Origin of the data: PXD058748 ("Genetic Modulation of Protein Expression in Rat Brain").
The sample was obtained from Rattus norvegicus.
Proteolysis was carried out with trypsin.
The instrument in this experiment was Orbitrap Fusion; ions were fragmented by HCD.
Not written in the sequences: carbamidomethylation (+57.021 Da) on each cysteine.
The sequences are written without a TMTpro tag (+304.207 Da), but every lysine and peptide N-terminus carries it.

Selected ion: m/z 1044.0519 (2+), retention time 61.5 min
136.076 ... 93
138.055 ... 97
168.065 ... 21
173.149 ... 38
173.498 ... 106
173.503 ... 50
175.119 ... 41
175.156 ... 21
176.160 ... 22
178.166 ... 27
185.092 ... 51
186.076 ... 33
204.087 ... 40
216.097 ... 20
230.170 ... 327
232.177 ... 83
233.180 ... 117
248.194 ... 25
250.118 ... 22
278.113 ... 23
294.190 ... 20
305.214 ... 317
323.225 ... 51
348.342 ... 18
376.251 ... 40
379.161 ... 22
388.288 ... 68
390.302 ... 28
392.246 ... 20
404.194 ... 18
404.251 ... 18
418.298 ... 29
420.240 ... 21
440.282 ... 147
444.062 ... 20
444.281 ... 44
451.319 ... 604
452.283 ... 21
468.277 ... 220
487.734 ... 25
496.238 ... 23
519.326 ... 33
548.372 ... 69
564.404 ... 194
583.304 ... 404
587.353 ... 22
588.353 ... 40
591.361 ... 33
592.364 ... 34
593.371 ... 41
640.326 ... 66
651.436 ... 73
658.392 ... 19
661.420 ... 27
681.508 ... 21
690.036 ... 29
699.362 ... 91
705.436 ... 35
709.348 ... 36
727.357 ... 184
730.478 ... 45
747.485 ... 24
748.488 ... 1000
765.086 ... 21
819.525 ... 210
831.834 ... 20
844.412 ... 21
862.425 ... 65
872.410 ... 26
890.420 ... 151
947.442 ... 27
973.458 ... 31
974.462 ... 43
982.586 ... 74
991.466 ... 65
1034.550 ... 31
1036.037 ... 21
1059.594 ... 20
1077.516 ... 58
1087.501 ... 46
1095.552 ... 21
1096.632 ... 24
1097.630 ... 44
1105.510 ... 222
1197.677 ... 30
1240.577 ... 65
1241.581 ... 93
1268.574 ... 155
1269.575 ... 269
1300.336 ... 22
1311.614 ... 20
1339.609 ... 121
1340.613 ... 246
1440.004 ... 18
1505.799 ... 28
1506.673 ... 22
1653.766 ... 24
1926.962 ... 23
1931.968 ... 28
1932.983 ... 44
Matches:
1. YDGSYTNYAPSLK (confidence 0.99)
Mods: only the fixed ones | Molecular formula: C83[13C]14H145N17[15N]4O29 | Calculated mass: 2086.0868 Da | Explained intensity: 64% | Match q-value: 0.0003 | Residues the ladder does not order: none
Peaks accounted for:
Imm-Y 136.076
internal PS 185.092
internal TN 216.097
internal NY-CO 250.118
internal NY 278.113
intact tag 305.214
internal YTN 379.161
a1 440.282
y1 451.319
b1 468.277
y2 564.404
b2 583.304
b3 640.326
y3 651.436
a4 699.362
b4-H2O 709.348
b4 727.357
y4-H2O 730.478
y4 748.488
y5 819.525
a5 862.425
b5-H2O 872.410
b5 890.420
b6-H2O 973.458
y6 982.586
b6 991.466
a7 1077.516
b7-H2O 1087.501
y7 1096.632
b7 1105.510
y8 1197.677
a8 1240.577
a8 isotope 1241.581
b8 1268.574
a9 1311.614
b9 1339.609
b11-NH3 1506.673